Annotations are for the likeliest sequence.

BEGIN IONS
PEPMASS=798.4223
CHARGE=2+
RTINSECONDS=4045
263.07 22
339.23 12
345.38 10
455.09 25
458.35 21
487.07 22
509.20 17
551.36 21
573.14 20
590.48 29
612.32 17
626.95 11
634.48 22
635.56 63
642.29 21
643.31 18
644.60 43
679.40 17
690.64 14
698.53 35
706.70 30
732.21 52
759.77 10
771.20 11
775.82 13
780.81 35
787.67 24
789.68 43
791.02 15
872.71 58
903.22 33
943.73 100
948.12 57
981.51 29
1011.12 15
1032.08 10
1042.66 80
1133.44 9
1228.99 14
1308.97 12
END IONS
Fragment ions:
345.38 → y3 +GLR
458.35 → y4 +L
644.60 → y6 +AD
872.71 → y8 +ID
943.73 → y9 +A
1042.66 → y10 +V
1228.99 → y12 +SV
455.09 → b4
635.56 → b6-H2O
789.68 → p-H2O^2
Match: YGFSVVAIDADLGLR, probability 99%
PTMs: none; Elemental formula: C73H114N18O22; Calculated monoisotopic mass: 1594.8355 Da; Precursor mass error: -3.4 ppm; Backbone bonds with an ion: 8 of 14; Neutral mass: 1594.830 Da

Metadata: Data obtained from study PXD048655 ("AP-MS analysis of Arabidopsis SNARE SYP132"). The biological source of the sample is Arabidopsis thaliana. Conditions of this sample: material: plasma membrane fraction, GFP-trap co-immunoprecipitate. Peptides were produced with trypsin as the protease. Setup: LTQ Orbitrap Elite, CID. Fragment m/z values are accurate only to about 0.5.